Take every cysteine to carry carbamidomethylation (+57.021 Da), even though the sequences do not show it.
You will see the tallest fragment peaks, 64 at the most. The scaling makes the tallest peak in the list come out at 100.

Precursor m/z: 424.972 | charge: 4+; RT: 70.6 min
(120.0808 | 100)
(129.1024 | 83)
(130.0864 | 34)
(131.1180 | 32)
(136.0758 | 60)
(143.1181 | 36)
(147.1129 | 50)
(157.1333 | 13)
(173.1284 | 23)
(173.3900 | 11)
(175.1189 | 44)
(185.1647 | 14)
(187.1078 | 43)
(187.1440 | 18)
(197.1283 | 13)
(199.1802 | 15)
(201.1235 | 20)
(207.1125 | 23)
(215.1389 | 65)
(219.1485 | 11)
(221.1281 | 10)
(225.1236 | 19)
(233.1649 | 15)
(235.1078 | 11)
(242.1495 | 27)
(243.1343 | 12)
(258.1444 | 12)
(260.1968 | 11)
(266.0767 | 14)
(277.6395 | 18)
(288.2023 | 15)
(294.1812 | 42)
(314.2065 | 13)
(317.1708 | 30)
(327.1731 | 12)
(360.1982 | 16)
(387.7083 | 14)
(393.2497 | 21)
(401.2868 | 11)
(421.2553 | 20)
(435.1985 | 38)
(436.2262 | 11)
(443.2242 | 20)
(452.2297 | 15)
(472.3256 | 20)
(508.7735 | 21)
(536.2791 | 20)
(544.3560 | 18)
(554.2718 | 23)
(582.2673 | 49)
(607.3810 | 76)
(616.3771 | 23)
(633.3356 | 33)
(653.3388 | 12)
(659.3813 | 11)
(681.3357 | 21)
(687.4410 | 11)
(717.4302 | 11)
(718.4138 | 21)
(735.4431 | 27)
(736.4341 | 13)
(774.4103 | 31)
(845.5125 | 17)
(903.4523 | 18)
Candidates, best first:
#1 YRDFVLEDDQIRK - 98%
Modified residues: none | Matched intensity: 38% | Cleavages seen: 8 of 12 | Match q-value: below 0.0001 | Neutral mass: 1695.859 Da
Identified fragments: 147.1129: y1, 544.3560: y4, 659.3813: y5, 774.4103: y6, 387.7083: y6++, 903.4523: y7, 452.2297: y7++, 508.7735: y8++, 435.1985: b3, 582.2673: b4, 681.3357: b5, 129.1024: y1-H2O, 130.0864: y1-NH3, 443.2242: y7-H2O++, 554.2718: a4, 653.3388: a5, 120.0808: imm(F), 136.0758: imm(Y)

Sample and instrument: Recorded for this sample: organism: human gut microbiota; material: fecal microbes (stool). Digested with trypsin. The mass spectrometer used was Orbitrap Fusion, with HCD as the fragmentation method.